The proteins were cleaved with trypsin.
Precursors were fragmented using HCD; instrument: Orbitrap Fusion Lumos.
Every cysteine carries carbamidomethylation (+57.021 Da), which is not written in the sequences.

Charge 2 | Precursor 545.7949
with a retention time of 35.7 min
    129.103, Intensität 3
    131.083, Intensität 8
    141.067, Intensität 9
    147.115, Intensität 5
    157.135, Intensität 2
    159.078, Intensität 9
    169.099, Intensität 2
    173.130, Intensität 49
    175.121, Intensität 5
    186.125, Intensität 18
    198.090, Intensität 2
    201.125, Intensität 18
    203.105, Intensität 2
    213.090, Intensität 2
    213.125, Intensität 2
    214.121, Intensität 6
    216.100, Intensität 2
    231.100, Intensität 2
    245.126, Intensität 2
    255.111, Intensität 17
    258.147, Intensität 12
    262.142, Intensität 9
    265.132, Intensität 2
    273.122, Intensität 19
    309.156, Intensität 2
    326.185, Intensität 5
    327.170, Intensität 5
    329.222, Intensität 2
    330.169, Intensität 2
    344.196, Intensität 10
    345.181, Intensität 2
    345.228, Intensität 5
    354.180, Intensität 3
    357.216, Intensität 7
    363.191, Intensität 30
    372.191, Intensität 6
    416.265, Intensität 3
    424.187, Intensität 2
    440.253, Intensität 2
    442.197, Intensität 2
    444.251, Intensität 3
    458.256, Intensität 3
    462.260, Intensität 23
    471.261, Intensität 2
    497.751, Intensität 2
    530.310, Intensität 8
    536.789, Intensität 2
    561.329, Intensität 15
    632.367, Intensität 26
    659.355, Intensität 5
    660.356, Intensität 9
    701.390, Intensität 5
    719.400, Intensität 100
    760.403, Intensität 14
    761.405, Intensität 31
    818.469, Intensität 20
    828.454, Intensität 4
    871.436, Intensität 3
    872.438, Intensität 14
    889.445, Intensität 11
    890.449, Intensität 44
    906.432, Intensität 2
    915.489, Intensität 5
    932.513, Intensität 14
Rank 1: GTNVSAVVTDK
Reliability: 99%
Matched intensity: 70%
Neutral mass: 1089.575 Da
Cleavage: one end was not made by the enzyme
Order taken from the database: G1-T2
Fragment ions:
129.103: y_1-H2O
131.083: a_2
141.067: b_2-H2O
147.115: y_1
159.078: b_2
173.130: int VT-CO
186.125: int NV-CO
198.090: int TN-H2O
201.125: int VT
214.121: int NV
216.100: int TN
245.126: a_3
255.111: b_3-H2O
258.147: int VSA
262.142: y_2
273.122: b_3
344.196: a_4
345.181: y_3-H2O
354.180: b_4-H2O
357.216: int VSAV
363.191: y_3
372.191: b_4
442.197: b_5-NH3
444.251: y_4-H2O
462.260: y_4
536.789: precursor-H2O²⁺
561.329: y_5
632.367: y_6
701.390: y_7-H2O
719.400: y_7
818.469: y_8
915.489: y_9-NH3
932.513: y_9